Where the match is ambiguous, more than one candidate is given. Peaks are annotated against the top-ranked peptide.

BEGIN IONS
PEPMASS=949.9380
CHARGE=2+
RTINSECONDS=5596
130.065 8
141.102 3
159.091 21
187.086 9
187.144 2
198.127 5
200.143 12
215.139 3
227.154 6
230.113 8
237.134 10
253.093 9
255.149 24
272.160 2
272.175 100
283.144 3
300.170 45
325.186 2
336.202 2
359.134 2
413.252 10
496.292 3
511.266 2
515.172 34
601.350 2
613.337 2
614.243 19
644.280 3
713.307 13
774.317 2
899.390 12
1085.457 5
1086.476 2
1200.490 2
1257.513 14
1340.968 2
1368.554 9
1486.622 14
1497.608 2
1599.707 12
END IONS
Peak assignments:
imm. W	159.091
int(LT-CO)	187.144
int(LT)	215.139
int(TQ)	230.113
int(VH)	237.134
int(HD)	253.093
a2	272.175
b2	300.170
int(VVH)	336.202
int(GDW)	359.134
b3	413.252
b4-H2O	496.292
y4	515.172
y5	614.243
y6	713.307
y7	899.390
y8	1085.457
y9	1200.490
y10	1257.513
y11-NH3	1368.554
y12	1486.622
y13	1599.707
Candidate: WILTQGDWWVVHDED [99%]
Chemical formula: C89H119N21O26
Mass error: -1.1 ppm
Intensity explained: 79%
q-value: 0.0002
From protein: Nuclear transport factor 2 family protein (THSYN_28860, A0A2K8UG65)
Protein positions: 123-137

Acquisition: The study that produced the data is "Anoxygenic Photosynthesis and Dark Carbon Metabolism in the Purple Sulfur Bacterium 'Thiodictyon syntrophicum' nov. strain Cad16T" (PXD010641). The sample was sourced from Candidatus Thiodictyon syntrophicum str. Cad16. Conditions of this sample: strain: Cad16T; genome: GCA_002813775.1; material: cells from in situ dialysis bag culture; medium: autotrophic Pfennig's medium II; setting: Lake Cadagno chemocline, in situ. Digestion was done with trypsin. The measurements used Q Exactive as the mass spectrometer and HCD for fragmentation.